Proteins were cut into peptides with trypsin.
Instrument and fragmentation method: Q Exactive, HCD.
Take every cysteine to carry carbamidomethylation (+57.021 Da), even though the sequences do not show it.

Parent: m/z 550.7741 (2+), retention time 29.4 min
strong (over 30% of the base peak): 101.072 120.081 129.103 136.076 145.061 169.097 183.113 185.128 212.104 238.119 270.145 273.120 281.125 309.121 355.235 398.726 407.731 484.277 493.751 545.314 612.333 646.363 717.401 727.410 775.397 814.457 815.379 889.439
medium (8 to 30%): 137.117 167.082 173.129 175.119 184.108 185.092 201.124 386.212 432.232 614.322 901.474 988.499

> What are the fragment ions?
185.128 y1 +R[Label:13C(6)15N(4)], 355.235 y3 +GL, 484.277 y4 +E, 612.333 y5 +Q, 775.397 y6 +Y, 889.439 y7 +N, 493.751 y8++ +P, 212.104 b3 +GGP, 309.121 b4-NH3, 184.108 a3, 101.072 imm(Q), 136.076 imm(Y)

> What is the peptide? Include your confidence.
GGPNYQEGLR[Label:13C(6)15N(4)] (firm, 99%)

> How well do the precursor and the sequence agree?
Compared with the calculated m/z (550.7716), the error amounts to +4.6 ppm.

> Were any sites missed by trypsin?
No, none.